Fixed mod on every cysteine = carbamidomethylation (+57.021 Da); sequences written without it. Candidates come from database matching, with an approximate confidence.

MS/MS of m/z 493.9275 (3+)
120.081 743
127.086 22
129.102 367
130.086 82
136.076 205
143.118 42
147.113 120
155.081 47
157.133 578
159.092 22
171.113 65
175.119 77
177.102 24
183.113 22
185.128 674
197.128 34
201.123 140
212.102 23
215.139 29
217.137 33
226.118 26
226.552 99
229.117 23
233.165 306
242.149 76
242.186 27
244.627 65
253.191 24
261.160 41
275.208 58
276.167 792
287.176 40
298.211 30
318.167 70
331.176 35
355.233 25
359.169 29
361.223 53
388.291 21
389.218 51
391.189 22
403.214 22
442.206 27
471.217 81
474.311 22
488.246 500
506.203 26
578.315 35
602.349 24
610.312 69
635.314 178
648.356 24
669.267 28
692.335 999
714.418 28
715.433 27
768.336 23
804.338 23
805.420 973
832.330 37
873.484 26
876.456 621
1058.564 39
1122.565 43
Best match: FIPGGFM[Oxidation]YYIKK [confident]
Chemical formula: C74H106N14O16S; Calculated monoisotopic mass: 1478.7632 Da; Mass error: -1.7 ppm; Intensity explained: 25%; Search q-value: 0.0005; Protein: Sodium ion-translocating decarboxylase, beta subunit (Ferpe_1633, H9UDU9); Position in protein: 76-87; Precursor neutral mass: 1478.761 Da; Stretches of unproven order: F1-I2, G4-M7
Identified fragments:
mz,ion
120.081,F immonium
129.102,y(1)-H2O
130.086,y(1)-NH3
136.076,Y immonium
147.113,y(1)
212.102,internal PGG
233.165,a(2)
261.160,b(2)
275.208,y(2)
359.169,internal PGGF
388.291,y(3)
506.203,internal PGGFM[Oxidation]
578.315,y(10)-CH4SO++
610.312,y(10)++
669.267,internal PGGFM[Oxidation]Y
714.418,y(5)
1058.564,y(9)-CH4SO
1122.565,y(9)

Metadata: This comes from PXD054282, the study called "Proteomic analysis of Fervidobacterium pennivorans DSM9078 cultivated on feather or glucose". Sample from Fervidobacterium pennivorans DSM 9078. The sample: strain: DSM 9078; genome: CP003260. Proteins were proteolysed with trypsin. The mass spectrometer used for acquisition was Orbitrap Exploris 480.